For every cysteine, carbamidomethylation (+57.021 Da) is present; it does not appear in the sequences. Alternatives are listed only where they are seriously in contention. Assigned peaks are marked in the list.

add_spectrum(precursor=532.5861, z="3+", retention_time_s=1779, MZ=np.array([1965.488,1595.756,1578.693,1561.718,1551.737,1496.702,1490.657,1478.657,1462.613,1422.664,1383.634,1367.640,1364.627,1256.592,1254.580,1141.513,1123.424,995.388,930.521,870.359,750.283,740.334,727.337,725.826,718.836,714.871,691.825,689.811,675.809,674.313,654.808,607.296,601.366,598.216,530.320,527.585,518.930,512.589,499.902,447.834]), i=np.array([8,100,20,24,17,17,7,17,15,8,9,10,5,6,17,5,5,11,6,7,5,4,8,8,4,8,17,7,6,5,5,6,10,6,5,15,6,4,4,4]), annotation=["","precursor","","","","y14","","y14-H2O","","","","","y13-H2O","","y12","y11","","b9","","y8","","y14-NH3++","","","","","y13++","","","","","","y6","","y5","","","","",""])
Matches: {"VNQIGTISEAIQAAK plus an iron(III) ion in place of three protons (+52.911 Da), site not determined": "90%"}
From protein: Enolase (PDIGIT_LOCUS14994, A0A9W4XRQ3)
Residues: 348-362
Species: Periconia digitata

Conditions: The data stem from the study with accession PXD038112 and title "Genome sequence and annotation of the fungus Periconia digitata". The sample material stems from Periconia digitata. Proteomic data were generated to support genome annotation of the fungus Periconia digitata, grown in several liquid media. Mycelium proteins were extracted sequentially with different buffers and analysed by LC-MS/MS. Conditions of this sample: strain: Y3 (CNCM I-4278); material: mycelium. Proteolytic enzyme: trypsin. The mass spectrometer was timsTOF Pro.